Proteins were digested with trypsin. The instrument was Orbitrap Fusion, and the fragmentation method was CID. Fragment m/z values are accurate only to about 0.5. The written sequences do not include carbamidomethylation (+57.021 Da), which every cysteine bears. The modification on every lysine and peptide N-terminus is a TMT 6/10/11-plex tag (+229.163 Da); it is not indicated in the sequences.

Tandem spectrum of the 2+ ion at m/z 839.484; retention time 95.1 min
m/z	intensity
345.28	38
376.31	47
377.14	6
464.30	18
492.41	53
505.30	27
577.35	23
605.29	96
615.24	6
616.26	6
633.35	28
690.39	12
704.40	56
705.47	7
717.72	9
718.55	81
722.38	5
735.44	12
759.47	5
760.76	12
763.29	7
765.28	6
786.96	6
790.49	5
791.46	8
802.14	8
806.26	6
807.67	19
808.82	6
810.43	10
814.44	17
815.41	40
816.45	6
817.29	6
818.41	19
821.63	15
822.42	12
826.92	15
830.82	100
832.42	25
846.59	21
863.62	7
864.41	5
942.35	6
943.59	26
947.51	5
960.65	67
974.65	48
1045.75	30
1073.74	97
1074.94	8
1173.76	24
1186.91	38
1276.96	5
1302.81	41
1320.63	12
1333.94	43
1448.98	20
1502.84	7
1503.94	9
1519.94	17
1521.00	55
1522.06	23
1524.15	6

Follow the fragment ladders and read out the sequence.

With a charge of 2+, the precursor at m/z 839.484 amounts to 1676.953 Da as a neutral molecule.

The y series is read from the C-terminus and starts from water plus a proton (19.018):
y1 376.31: +357.29 = K(+229.16)
y2 505.30: +128.99 = E
y3 633.35: +128.05 = Q
y4 704.40: +71.05 = A
y5 832.42: +128.02 = Q
y6 960.65: +128.23 = Q
y7 1073.74: +113.09 = L/I
y8 1186.91: +113.17 = L/I
y9 1333.94: +147.03 = F
Subtract the last y ion from the whole peptide (MH+): 344.02 = D with the terminal +229.16

b series, N-terminal residue first, counted from a proton (1.007):
b1 345.28: +344.27 = D with the terminal +229.16
b2 492.41: +147.13 = F
b3 605.29: +112.88 = L/I
b4 718.55: +113.26 = L/I
b5 846.59: +128.04 = Q
b6 974.65: +128.06 = Q
b7 1045.75: +71.10 = A
b8 1173.76: +128.01 = Q
b9 1302.81: +129.05 = E
The gap from the last b ion to the whole peptide (MH+, less water) is 357.14, which corresponds to K(+229.16)

Record: peptide DFIIQQAQEK, matched; mass 1676.950 Da, calculated. Caveat: nothing in these steps tells L from I.

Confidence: 0.99
Annotation:
mz,ion
345.28,b1
376.31,y1
377.14,y1 13C
464.30,a2
492.41,b2
505.30,y2
577.35,a3
605.29,b3
633.35,y3
690.39,a4
704.40,y4
705.47,y4 13C
718.55,b4
830.82,parent-H2O 2+
832.42,y5
846.59,b5
943.59,y6-NH3
960.65,y6
974.65,b6
1045.75,b7
1073.74,y7
1074.94,y7 13C
1173.76,b8
1186.91,y8
1302.81,b9
1333.94,y9